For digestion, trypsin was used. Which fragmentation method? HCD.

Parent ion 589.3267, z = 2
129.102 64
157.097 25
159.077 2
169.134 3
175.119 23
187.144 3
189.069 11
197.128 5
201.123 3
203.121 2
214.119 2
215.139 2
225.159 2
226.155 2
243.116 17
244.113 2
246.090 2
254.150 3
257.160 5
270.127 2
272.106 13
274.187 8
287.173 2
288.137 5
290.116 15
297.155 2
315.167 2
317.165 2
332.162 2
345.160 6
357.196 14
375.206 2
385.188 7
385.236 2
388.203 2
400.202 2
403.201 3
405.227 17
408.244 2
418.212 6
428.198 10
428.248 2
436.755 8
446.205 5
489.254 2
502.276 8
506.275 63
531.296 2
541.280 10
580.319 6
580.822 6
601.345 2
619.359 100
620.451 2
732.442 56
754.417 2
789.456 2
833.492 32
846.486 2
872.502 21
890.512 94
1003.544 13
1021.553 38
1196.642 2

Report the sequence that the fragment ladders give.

Precursor (2+) at m/z 589.3267: neutral mass 1176.639 Da.

y series read C-terminus first; origin at water plus a proton (19.018):
y1 175.119: +156.101 = R
y2 274.187: +99.068 = V
y3 405.227: +131.040 = M
y4 506.275: +101.048 = T
y5 619.359: +113.084 = L/I
y6 732.442: +113.083 = L/I
y7 833.492: +101.050 = T
y8 890.512: +57.020 = G
y9 1021.553: +131.041 = M
From the final y ion to the whole peptide (MH+): 156.09 = a gap (could be R, or G + V, in either order)

We read the b series from the N-terminus, starting from a proton (1.007):
b(n) 157.097: +156.090 = a gap (could be R, or G + V, in either order)
b(n) 288.137: +131.040 = M
b(n) 345.160: +57.023 = G
b(n) 446.205: +101.045 = T

Result: <gap 156.090>MGTLLTMVR, incomplete where a mass is shown. I and L are not distinguished.

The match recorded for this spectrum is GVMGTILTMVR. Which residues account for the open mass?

156.090 Da is GV, whose residues add up to 156.090.
Peptide mass: 1176.636 Da (calculated).

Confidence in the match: very high, 99%
Explained peaks:
175.119,y1+
274.187,y2+
405.227,y3+
506.275,y4+
619.359,y5+
732.442,y6+
833.492,y7+
890.512,y8+
1021.553,y9+
157.097,b2+
288.137,b3+
345.160,b4+
446.205,b5+
257.160,y2-NH3+
388.203,y3-NH3+
601.345,y5-H2O+
408.244,y7-H2O++
872.502,y8-H2O+
436.755,y8-H2O++
502.276,y9-H2O++
270.127,b3-H2O+
428.198,b5-H2O+
541.280,b6-H2O+
129.102,a2+
317.165,a4+
418.212,a5+
580.319,prec-H2O++
159.077,int GT
187.144,int TI-CO
189.069,int MG
197.128,int TI-H2O
215.139,int TI
272.106,int MGT-H2O
290.116,int MGT
332.162,int TMV
403.201,int MGTI
580.822,prec-H2O++ isotope